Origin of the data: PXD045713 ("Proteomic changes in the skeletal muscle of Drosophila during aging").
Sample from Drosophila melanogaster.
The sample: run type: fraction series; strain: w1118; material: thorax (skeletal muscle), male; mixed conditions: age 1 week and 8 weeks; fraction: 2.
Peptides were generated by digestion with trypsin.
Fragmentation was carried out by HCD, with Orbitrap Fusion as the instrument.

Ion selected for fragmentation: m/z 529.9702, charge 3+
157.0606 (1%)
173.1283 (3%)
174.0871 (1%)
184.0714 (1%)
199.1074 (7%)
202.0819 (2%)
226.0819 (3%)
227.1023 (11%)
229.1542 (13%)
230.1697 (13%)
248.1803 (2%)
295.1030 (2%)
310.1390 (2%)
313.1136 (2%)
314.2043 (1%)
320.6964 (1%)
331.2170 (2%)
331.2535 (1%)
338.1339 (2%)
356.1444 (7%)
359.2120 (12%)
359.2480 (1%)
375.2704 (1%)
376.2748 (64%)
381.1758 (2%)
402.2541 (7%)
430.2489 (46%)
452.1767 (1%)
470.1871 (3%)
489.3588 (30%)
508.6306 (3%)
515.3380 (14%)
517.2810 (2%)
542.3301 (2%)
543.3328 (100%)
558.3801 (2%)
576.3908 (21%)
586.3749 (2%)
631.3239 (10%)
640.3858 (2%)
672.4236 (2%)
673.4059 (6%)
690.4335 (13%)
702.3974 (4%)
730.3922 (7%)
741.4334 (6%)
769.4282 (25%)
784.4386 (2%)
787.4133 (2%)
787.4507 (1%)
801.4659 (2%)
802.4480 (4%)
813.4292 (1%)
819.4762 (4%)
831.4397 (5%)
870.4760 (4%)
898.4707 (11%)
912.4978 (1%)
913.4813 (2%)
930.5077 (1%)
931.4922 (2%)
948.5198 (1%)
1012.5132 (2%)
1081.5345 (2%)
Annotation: 376.27 y_1, 489.36 y_2, 576.39 y_3, 690.43 y_4, 819.48 y_5, 948.52 y_6, 359.21 b_1, 430.25 b_2, 543.33 b_3, 640.39 b_4, 769.43 b_5, 898.47 b_6, 1012.51 b_7, 359.25 y_1-NH3, 558.38 y_3-H2O, 672.42 y_4-H2O, 673.41 y_4-NH3, 801.47 y_5-H2O, 802.45 y_5-NH3, 930.51 y_6-H2O, 931.49 y_6-NH3, 1081.53 b_8-H2O, 331.22 a_1, 402.25 a_2, 515.34 a_3, 741.43 a_5, 870.48 a_6, 174.09 int NS-CO, 184.07 int NS-H2O, 199.11 int PE-CO, 202.08 int NS, 227.10 int PE, 338.13 int PEE-H2O, 356.14 int PEE, 470.19 int PEEN, 230.17 cleaved tag
Assignment: (tmt)-EALPEENSLK(tmt), firm
Molecular formula: C64[13C]8H120N14[15N]2O23; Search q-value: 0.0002; From protein: Protein lethal(3)malignant blood neoplasm 1 (l(3)mbn, P52302); Location: 634-643; Measured neutral mass: 1586.889 Da; Order taken from the database: none